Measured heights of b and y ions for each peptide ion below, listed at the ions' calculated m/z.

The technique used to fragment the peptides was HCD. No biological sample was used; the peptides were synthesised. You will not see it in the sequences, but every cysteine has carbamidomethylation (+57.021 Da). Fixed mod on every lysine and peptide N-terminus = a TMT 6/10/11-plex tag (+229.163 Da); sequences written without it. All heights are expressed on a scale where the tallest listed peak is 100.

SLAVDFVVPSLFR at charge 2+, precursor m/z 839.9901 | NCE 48
175.119 41 y1
317.202 70 b1
322.187 9 y2
430.286 49 b2
435.271 4 y3
501.323 48 b3
522.303 2 y4
600.392 14 b4
619.356 19 y5
715.419 100 b5
718.425 6 y6
817.493 3 y7
862.487 25 b6
961.556 8 b7
964.561 20 y8
1079.588 4 y9
1178.657 1 y10
1249.694 1 y11
1362.778 1 y12

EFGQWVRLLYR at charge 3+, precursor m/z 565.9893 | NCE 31
175.119 100 y1
679.893 100 b9^2
691.361 100 b4
761.424 100 b10^2

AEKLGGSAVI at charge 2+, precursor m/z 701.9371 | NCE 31
231.170 2 y2
301.207 3 b1
430.250 4 b2
479.310 4 b5^2
507.821 4 b6^2
551.337 16 b7^2
551.837 6 y9^2
586.856 69 b8^2
636.390 100 b9^2
973.624 1 y8
1102.667 1 y9